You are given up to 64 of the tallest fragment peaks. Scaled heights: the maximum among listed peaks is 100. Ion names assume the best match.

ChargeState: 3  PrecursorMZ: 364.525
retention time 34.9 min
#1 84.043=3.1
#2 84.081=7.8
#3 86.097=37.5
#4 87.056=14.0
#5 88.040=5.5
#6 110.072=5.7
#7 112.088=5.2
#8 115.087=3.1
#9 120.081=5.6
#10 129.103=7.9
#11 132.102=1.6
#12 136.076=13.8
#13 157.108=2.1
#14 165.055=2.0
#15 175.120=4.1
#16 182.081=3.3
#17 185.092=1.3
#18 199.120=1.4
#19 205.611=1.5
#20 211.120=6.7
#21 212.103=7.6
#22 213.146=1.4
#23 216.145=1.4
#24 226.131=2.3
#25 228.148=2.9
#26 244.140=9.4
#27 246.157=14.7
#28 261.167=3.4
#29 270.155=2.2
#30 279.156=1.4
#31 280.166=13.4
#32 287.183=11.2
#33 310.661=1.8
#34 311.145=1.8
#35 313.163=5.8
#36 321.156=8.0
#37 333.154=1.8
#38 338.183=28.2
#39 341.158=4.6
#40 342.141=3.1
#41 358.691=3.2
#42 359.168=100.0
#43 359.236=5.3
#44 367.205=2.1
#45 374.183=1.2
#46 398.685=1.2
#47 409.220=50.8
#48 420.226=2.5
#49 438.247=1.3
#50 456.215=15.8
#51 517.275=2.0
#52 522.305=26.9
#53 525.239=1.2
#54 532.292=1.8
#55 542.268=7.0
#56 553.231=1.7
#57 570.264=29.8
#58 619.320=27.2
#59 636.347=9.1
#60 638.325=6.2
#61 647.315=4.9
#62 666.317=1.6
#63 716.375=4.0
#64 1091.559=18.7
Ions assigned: 86.097 [immonium L/I] | 87.056 [immonium N] | 88.040 [immonium D] | 112.088 [immonium R-NH3] | 136.076 [immonium Y] | 182.081 [y_1] | 212.103 [int PN] | 216.145 [a_2] | 226.131 [b_2-H2O] | 228.148 [int AR] | 244.140 [b_2] | 321.156 [y_2-NH3] | 338.183 [y_2] | 341.158 [b_3-H2O] | 342.141 [b_3-NH3] | 358.691 [y_6-NH3++] | 359.168 [b_3] | 367.205 [y_6++] | 409.220 [y_3] | 522.305 [y_4] | 542.268 [a_5] | 553.231 [b_5-NH3] | 570.264 [b_5] | 619.320 [y_5-NH3] | 636.347 [y_5] | 666.317 [b_6-NH3] | 716.375 [y_6-NH3] | 1091.559 [p]
Peptide: RSDPNLARY
Match probability: 0.99
Mods: none
Chemical formula: C46H74N16O15
Share of listed intensity explained: 73%
Bonds covered: 7 of 8
Stretches of unproven order: R1-S2

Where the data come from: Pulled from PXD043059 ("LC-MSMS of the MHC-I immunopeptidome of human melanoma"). Origin (species): Homo sapiens. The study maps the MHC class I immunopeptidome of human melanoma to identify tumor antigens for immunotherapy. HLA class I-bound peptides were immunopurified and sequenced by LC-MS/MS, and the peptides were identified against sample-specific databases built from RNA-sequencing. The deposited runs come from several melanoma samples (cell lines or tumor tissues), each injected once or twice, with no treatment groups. Conditions of this sample: extract: MHC class I immunoprecipitated peptides. Note that the peptides were measured with no protease digestion. Data acquired on orbitrap.